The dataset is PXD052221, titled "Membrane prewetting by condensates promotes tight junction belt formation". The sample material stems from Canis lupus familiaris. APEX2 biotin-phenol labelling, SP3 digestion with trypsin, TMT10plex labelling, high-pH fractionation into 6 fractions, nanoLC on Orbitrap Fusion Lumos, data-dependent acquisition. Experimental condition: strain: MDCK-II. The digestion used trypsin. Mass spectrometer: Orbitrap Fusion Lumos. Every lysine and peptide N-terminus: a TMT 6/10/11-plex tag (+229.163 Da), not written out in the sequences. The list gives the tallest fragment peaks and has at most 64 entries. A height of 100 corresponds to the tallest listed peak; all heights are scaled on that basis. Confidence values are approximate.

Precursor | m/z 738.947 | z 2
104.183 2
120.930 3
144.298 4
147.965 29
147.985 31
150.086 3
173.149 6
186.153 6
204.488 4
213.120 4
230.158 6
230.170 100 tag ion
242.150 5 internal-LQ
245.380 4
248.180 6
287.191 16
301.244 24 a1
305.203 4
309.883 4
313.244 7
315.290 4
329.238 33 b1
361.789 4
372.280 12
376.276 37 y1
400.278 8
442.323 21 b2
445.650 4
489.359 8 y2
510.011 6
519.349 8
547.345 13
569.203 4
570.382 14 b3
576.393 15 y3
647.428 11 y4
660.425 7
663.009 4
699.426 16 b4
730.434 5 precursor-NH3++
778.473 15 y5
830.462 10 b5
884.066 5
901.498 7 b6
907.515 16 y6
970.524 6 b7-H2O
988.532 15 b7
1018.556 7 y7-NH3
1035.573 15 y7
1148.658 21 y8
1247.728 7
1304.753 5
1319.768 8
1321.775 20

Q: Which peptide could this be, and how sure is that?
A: VLQEMASLK
Est. probability: 99%